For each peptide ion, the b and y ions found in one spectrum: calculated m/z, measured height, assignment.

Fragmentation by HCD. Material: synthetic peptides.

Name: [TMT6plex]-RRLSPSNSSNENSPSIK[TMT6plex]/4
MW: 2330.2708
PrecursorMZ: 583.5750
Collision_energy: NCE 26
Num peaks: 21
245.184 2 y2++
337.226 100 y4++
376.276 42 y1
380.742 12 y5++
443.579 2 b10+++
486.593 15 b11+++
489.360 23 y2
524.608 38 b12+++
553.618 72 b13+++
576.392 35 y3
585.969 2 b14+++
607.844 2 b9++
614.980 7 b15+++
664.865 10 b10++
673.445 68 y4
729.387 31 b11++
760.477 7 y5
786.408 52 b12++
829.924 71 b13++
874.520 2 y6
921.966 6 b15++

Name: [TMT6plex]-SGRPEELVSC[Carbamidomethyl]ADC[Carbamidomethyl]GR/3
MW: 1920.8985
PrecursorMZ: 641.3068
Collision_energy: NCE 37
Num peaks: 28
175.119 23 y1
232.140 5 y2
265.666 17 b3++
317.202 4 b1
369.637 2 y6++
374.224 3 b2
378.714 18 b5++
392.171 100 y3
443.235 29 b6++
499.777 22 b7++
507.198 9 y4
530.325 3 b3
549.311 21 b8++
578.235 13 y5
592.827 16 b9++
672.843 18 b10++
708.361 9 b11++
738.266 16 y6
765.875 93 b12++
825.298 55 y7
845.890 5 b13++
874.401 11 b14++
924.366 24 y8
998.547 5 b7
1037.450 15 y9
1097.615 3 b8
1166.493 7 y10
1392.588 11 y12

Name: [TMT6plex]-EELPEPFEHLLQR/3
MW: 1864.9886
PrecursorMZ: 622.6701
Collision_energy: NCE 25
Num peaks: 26
175.119 8 y1
303.178 5 y2
333.706 17 y5++
359.213 2 b1
398.227 6 y6++
416.262 16 y3
471.761 3 y7++
488.255 12 b2
520.288 100 y8++
529.346 18 y4
601.339 62 b3
633.336 5 y10++
666.405 28 y5
669.332 15 b9++
689.878 2 y11++
698.392 2 b4
725.874 9 b10++
782.416 4 b11++
795.447 20 y6
827.435 86 b5
846.446 4 b12++
942.516 10 y7
1039.568 25 y8
1071.556 4 b7
1168.611 2 y9
1200.599 8 b8

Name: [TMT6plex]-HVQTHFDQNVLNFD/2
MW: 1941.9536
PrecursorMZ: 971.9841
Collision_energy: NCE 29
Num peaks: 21
281.113 4 y2
367.229 5 b1
395.156 2 y3
466.298 5 b2
508.240 2 y4
547.783 9 b7++
594.356 5 b3
611.812 16 b8++
668.833 86 b9++
695.404 6 b4
718.368 100 b10++
774.910 35 b11++
831.931 48 b12++
849.410 1 y7
905.465 20 b13++
979.531 7 b6
1094.558 8 b7
1222.617 4 b8
1336.660 4 b9
1435.728 3 b10
1548.812 1 b11

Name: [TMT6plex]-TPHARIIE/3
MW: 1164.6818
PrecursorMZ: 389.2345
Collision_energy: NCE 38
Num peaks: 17
148.060 14 y1
261.145 4 y2
283.168 18 b3++
318.687 6 b4++
331.218 100 b1
369.716 4 y6++
396.738 57 b5++
418.243 2 y7++
428.271 4 b2
453.280 6 b6++
509.822 1 b7++
530.330 6 y4
565.330 6 b3
601.367 39 y5
636.367 2 b4
738.426 10 y6
835.478 1 y7

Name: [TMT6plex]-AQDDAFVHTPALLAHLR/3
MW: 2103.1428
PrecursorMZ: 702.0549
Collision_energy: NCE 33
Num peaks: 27
175.119 6 y1
288.203 2 y2
301.207 2 b1
425.262 2 y3
429.266 1 b2
445.782 3 y8++
496.299 6 y4
544.293 7 b3
557.280 29 b8++
564.835 3 y10++
607.804 25 b9++
609.383 6 y5
659.320 16 b4
691.849 2 b11++
722.467 5 y6
730.357 25 b5
748.391 2 b12++
793.504 6 y7
804.933 1 b13++
840.451 2 b14++
877.425 48 b6
890.557 100 y8
965.523 1 b16++
976.494 50 b7
991.605 22 y9
1113.553 2 b8
1128.664 10 y10

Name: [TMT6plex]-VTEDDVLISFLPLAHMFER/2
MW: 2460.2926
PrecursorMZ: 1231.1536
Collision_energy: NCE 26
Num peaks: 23
175.119 31 y1
304.162 7 y2
329.239 40 b1
430.286 13 b2
451.230 9 y3
559.329 26 b3
674.356 70 b4
719.329 17 y5
789.383 98 b5
888.451 47 b6
1000.503 83 y8
1001.535 100 b7
1113.587 27 y9
1114.619 74 b8
1201.651 27 b9
1347.688 78 y11
1348.720 63 b10
1460.772 41 y12
1461.804 69 b11
1573.856 28 y13
1672.924 31 y14
1787.951 30 y15
1902.978 10 y16

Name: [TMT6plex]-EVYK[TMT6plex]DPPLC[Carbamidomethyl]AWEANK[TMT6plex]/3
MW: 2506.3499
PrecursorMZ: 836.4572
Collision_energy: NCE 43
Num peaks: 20
359.213 59 b1
376.276 24 y1
458.281 32 b2
489.805 12 b4++
490.319 22 y2
547.318 100 b5++
561.356 25 y3
595.845 6 b6++
621.345 16 b3
644.371 3 b7++
690.398 16 y4
700.913 2 b8++
780.928 2 b9++
876.478 8 y5
947.515 6 y6
978.602 3 b4
1093.629 13 b5
1107.545 3 y7
1317.682 2 y9
1414.735 3 y10

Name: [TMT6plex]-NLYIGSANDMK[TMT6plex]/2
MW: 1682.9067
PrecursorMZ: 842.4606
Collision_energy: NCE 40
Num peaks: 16
344.213 100 b1
376.276 57 y1
457.297 71 b2
507.316 60 y2
620.361 79 b3
622.343 9 y3
733.445 18 b4
736.386 13 y4
790.466 12 b5
807.423 7 y5
877.498 8 b6
894.455 10 y6
951.477 34 y7
1064.561 11 y8
1177.605 15 b9
1227.624 13 y9

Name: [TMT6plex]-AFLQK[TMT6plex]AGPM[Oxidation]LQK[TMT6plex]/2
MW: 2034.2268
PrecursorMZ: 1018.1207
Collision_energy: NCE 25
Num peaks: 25
301.207 25 b1
376.276 78 y1
448.276 25 b2
504.334 36 y2
559.360 5 b6++
561.360 45 b3
617.418 18 y3
673.915 12 y8++
689.418 38 b4
737.944 22 y9++
766.457 8 b10++
794.486 22 y10++
830.486 41 b11++
861.507 46 y5
868.021 46 y11++
918.528 90 y6
989.565 71 y7
1046.676 81 b5
1117.713 100 b6
1174.735 49 b7
1346.823 23 y8
1418.823 9 b9
1474.882 22 y9
1587.966 10 y10
1659.966 28 b11

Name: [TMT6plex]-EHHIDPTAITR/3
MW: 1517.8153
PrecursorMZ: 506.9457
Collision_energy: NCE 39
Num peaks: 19
175.119 11 y1
248.639 2 b2++
276.167 3 y2
317.169 33 b3++
329.698 4 y6++
359.213 29 b1
373.711 3 b4++
389.251 3 y3
431.224 28 b5++
460.288 8 y4
496.272 100 b2
512.283 2 y9++
561.336 10 y5
633.331 16 b3
658.388 86 y6
746.415 1 b4
773.415 13 y7
861.442 3 b5
886.499 4 y8

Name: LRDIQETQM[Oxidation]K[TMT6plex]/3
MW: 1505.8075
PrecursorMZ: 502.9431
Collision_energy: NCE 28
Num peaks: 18
262.159 12 y2++
313.685 8 b5++
326.189 23 y3++
376.276 71 y1
376.712 27 y4++
378.206 17 b6++
428.730 13 b7++
441.234 4 y5++
492.759 6 b8++
498.303 16 b4
523.311 100 y2
566.277 9 b9++
626.362 46 b5
651.370 36 y3
752.417 7 y4
755.405 53 b6
856.452 20 b7
984.511 10 b8